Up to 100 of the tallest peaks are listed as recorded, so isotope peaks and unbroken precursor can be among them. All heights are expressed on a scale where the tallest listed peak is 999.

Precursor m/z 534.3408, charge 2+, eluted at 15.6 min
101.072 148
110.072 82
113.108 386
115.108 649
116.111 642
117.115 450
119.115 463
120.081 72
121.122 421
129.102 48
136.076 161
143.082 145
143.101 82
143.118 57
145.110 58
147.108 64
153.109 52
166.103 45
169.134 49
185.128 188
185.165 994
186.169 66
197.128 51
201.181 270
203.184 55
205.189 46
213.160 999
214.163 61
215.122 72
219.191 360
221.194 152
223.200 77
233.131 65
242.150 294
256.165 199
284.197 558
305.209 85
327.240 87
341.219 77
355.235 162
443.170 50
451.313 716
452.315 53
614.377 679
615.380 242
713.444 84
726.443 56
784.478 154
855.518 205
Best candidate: VLAAVYK[+304.2054] (confidence 0.98)
Mods: an iTRAQ 8-plex tag on K7
Mass error: -2.1 ppm
Intensity explained: 81%
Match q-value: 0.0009
Neutral mass: 1066.667 Da
Stretches of unproven order: V1-L2
Fragment assignments: 113.108: tag reporter, 115.108: tag reporter, 116.111: tag reporter, 117.115: tag reporter, 119.115: tag reporter, 121.122: tag reporter, 136.076: immonium Y, 143.082: AA internal, 185.128: LA internal, 185.165: a2+, 186.169: a2+ 13C, 213.160: b2+, 214.163: b2+ 13C, 242.150: AAV internal, 256.165: LAA internal, 284.197: b3+, 305.209: whole tag, 327.240: a4+, 355.235: b4+, 451.313: y1+, 452.315: y1+ 13C, 614.377: y2+, 615.380: y2+ 13C, 713.444: y3+, 784.478: y4+, 855.518: y5+

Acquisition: This sample is of Ctenopharyngodon idella origin. For digestion, trypsin was used. MS used: Q Exactive.